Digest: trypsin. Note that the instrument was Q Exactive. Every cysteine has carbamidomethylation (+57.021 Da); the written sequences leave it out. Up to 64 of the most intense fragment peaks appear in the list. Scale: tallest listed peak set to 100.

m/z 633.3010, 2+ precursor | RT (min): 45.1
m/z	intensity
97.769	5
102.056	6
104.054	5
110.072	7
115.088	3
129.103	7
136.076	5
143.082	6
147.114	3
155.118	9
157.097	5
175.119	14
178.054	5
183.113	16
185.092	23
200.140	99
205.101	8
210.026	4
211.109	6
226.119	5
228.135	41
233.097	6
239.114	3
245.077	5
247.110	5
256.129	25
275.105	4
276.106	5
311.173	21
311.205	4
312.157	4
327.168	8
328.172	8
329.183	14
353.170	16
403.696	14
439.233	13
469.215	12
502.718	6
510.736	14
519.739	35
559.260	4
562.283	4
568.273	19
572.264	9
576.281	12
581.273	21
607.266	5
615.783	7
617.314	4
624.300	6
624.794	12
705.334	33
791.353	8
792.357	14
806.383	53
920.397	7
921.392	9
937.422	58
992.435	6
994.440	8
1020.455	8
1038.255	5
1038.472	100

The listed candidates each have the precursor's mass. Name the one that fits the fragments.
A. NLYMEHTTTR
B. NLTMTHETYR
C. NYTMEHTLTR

Choice B (NLTMTHETYR).

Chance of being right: 0.99
Annotation: 102.056 is imm. E, 104.054 is imm. M, 110.072 is imm. H, 136.076 is imm. Y, 175.119 is y1, 200.140 is a2, 205.101 is int(TM-CO), 211.109 is b2-NH3, 228.135 is b2, 233.097 is int(TM), 239.114 is int(TH), 311.173 is b3-H2O, 312.157 is b3-NH3, 329.183 is b3, 353.170 is y5²⁺, 403.696 is y6²⁺, 439.233 is y3, 469.215 is y7²⁺, 510.736 is y8-H2O²⁺, 519.739 is y8²⁺, 568.273 is y4, 576.281 is y9²⁺, 624.300 is precursor-H2O²⁺, 624.794 is precursor-NH3²⁺, 705.334 is y5, 806.383 is y6, 920.397 is y7-NH3, 937.422 is y7, 1020.455 is y8-H2O, 1038.472 is y8